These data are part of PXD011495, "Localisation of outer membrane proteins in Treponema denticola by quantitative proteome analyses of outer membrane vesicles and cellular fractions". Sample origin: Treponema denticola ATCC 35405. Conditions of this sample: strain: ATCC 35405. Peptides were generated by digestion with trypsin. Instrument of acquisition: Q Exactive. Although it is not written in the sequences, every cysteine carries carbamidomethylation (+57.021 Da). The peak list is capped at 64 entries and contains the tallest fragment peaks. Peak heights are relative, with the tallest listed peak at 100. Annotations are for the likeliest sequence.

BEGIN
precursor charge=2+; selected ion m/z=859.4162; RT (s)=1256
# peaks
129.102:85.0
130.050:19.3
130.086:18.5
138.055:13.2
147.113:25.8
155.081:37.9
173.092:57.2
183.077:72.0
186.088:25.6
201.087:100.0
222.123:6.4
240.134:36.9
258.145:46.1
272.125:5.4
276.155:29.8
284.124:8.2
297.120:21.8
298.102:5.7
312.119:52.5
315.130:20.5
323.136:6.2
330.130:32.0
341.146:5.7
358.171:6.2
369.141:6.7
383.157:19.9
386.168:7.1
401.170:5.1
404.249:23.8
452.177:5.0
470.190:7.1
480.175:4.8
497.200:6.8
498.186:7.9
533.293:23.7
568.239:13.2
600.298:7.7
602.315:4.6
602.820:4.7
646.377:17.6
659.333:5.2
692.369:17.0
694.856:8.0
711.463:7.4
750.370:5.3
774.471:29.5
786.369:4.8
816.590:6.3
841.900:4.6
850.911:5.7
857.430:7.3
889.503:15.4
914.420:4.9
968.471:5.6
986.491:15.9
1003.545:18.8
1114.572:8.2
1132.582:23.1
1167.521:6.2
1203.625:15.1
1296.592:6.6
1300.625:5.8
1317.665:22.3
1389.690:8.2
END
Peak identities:
ion	m/z
y1 +K	147.113
y2 +E	276.155
y3 +K	404.249
y4 +E	533.293
y5 +L	646.377
y6 +K	774.471
y7 +D	889.503
y8 +N	1003.545
y9 +E	1132.582
y10 +A	1203.625
y10 2+	602.315
y11 +N	1317.665
y11 2+	659.333
y12 2+ +A	694.856
b2 +EA	201.087
b3 +E	330.130
b4 +A	401.170
b14 2+	786.369
y1-H2O	129.102
y1-NH3	130.086
y2-H2O	258.145
y9-H2O	1114.572
y11-NH3	1300.625
y13-H2O 2+	750.370
b2-H2O	183.077
b3-H2O	312.119
b4-H2O	383.157
b5-H2O	497.200
b5-NH3	498.186
b6-H2O	568.239
b11-H2O	1167.521
a2	173.092
precursor-NH3 2+	850.911
internal AN	186.088
internal AEA	272.125
internal EAN-H2O	297.120
internal EAN	315.130
internal NDK	358.171
internal AEAN	386.168
y10 2+ isotope	602.820
Ranking: {"EAEANAENDKLEKEK": "very strong"}
Modified residues: none
Molecular formula: C70H116N20O30
Mass error: +0.7 ppm
Backbone bonds with an ion: 13 of 14
From protein: Chaperone protein DnaK (dnaK, Q73Q16)
Protein's organism: Treponema denticola
Residues the ladder does not order: E1-A2